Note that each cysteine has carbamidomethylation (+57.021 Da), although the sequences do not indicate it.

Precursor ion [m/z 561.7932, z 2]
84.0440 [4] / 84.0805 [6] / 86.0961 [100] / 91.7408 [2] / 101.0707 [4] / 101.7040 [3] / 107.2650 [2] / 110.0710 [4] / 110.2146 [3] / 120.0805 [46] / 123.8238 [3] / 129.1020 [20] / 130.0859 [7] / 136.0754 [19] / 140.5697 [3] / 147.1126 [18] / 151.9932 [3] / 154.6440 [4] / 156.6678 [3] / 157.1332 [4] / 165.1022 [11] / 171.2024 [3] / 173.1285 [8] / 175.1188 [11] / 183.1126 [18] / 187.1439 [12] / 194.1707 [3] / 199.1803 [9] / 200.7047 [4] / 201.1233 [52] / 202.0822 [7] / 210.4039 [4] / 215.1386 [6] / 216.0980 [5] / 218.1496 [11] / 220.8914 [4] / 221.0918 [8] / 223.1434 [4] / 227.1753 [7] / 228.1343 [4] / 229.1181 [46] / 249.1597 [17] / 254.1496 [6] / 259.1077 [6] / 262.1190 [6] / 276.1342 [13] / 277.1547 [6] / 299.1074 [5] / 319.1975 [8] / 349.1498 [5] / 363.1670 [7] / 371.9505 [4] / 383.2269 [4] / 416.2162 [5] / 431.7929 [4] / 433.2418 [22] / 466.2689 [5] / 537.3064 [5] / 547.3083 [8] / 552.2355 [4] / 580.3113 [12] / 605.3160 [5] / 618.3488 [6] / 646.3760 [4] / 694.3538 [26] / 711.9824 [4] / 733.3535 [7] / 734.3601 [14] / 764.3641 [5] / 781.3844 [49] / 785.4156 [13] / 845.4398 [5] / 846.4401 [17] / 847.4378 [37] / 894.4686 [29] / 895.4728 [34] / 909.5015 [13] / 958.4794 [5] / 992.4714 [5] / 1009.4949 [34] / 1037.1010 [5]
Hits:
1. LDLSNFNTAK [tentative, 50%]
2. IDLSNFNTAK [tentative, 50%]
Neutral mass: 1121.572 Da
Peak annotations, taking the likeliest candidate: 84.0805 (immonium K-NH3), 86.0961 (immonium L/I), 120.0805 (immonium F), 129.1020 (y1-H2O), 130.0859 (y1-NH3), 147.1126 (y1), 201.1233 (a2), 202.0822 (internal-SN), 216.0980 (internal-NT), 218.1496 (y2), 229.1181 (b2), 262.1190 (internal-NF), 319.1975 (y3), 349.1498 (internal-SNF), 363.1670 (internal-FNT), 416.2162 (y4-NH3), 433.2418 (y4), 580.3113 (y5), 694.3538 (y6), 764.3641 (y7-NH3), 781.3844 (y7), 894.4686 (y8), 992.4714 (y9-NH3), 1009.4949 (y9)

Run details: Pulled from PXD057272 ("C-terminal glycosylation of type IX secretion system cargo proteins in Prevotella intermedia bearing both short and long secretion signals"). Sample: Prevotella intermedia ATCC 25611 = DSM 20706. Sample conditions: strain: ATCC 25611; medium: brain-heart infusion and tryptic soy broth with hemin, vitamin K and cysteine; time: 24 h growth. The sample was digested using trypsin. Measurements were performed with Orbitrap Fusion Lumos as the instrument.